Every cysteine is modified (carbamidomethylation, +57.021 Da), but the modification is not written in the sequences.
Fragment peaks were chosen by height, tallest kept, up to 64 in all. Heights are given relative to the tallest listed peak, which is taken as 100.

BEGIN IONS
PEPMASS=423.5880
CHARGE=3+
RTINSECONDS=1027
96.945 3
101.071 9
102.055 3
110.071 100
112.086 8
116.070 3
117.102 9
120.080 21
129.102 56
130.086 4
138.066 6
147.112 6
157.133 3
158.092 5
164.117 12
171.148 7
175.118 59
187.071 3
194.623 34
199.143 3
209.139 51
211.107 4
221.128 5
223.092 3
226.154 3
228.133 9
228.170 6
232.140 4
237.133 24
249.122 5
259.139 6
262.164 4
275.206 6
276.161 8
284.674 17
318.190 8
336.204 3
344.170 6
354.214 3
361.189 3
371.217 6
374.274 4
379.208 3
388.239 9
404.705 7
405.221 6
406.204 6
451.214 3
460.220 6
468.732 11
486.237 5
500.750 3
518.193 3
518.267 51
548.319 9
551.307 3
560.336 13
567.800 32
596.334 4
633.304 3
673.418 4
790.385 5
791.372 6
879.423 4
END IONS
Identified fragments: Q immonium 101.071, E immonium 102.055, y1-H2O 129.102, y1-NH3 130.086, y1 147.112, b2 226.154, y2 275.206, b3-H2O 336.204, b3 354.214, y3 374.274, y5 560.336, b5 596.334, y6 673.418
Best match: PKQELLGEVKK
Est. probability: 0.90
Modified residues: none | Chemical formula: C57H101N15O17 | Monoisotopic mass: 1267.7500 Da | Error: -6.2 ppm | Bond coverage: 7 of 10 | Protein's organism: Nitrospira moscoviensis

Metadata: The sample analysed here came from Nitrospira moscoviensis. Proteins were cut into peptides with trypsin. The mass spectrometer used for acquisition was Q Exactive.